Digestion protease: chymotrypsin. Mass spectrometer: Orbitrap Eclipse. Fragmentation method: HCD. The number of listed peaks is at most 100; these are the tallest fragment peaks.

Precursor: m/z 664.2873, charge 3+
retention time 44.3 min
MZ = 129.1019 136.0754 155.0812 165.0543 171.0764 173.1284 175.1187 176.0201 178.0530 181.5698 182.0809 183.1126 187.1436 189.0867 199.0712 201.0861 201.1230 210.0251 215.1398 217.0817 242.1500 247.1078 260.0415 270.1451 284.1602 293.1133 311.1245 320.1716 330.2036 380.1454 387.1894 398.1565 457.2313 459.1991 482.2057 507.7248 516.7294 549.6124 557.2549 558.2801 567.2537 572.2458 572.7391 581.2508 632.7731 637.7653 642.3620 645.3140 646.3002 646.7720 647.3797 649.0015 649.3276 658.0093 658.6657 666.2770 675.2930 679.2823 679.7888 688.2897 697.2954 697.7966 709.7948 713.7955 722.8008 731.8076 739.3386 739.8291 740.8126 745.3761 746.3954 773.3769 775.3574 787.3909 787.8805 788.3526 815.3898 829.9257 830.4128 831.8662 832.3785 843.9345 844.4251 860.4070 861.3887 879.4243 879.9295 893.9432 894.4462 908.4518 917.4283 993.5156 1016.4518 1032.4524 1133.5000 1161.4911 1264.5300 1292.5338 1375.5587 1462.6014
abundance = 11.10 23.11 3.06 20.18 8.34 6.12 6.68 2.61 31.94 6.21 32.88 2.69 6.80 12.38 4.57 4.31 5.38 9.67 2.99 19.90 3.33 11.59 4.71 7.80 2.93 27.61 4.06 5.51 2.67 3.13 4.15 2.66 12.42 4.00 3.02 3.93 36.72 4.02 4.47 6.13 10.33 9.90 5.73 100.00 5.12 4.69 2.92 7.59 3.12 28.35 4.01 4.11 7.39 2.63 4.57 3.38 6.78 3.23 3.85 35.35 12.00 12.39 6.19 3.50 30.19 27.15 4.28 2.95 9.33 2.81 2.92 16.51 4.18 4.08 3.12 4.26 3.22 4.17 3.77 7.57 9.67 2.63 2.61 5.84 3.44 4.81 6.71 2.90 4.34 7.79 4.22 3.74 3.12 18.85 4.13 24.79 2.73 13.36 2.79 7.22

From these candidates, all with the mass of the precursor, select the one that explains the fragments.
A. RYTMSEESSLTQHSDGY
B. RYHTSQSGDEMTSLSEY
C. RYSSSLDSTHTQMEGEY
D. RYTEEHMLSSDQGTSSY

Answer B: RYHTSQSGDEMTSLSEY.

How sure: 99%
Fragment matches:
- immonium Y, 136.0754
- internal TS-H2O, 171.0764
- internal SL-CO, 173.1284
- y(1), 182.0809
- internal SL-H2O, 183.1126
- internal TS, 189.0867
- internal SE-H2O, 199.0712
- internal SL, 201.1230
- internal SE, 217.0817
- y(2)-H2O, 293.1133
- y(2), 311.1245
- b(2), 320.1716
- y(3)-H2O, 380.1454
- b(6)++, 387.1894
- y(3), 398.1565
- b(3), 457.2313
- b(9)-H2O++, 507.7248
- b(9)++, 516.7294
- b(4), 558.2801
- b(10)-H2O++, 572.2458
- b(10)-NH3++, 572.7391
- b(10)++, 581.2508
- b(11)-H2O++, 637.7653
- b(5), 645.3140
- b(11)++, 646.7720
- b(12)-H2O++, 688.2897
- b(12)++, 697.2954
- b(12)++ isotope, 697.7966
- b(13)-H2O++, 731.8076
- b(13)++, 740.8126
- a(6), 745.3761
- b(6), 773.3769
- b(14)-H2O++, 788.3526
- b(15)-H2O++, 831.8662
- b(7), 860.4070
- b(8), 917.4283
- b(9), 1032.4524
- a(10), 1133.5000
- b(10), 1161.4911
- b(11), 1292.5338
- b(13)-H2O, 1462.6014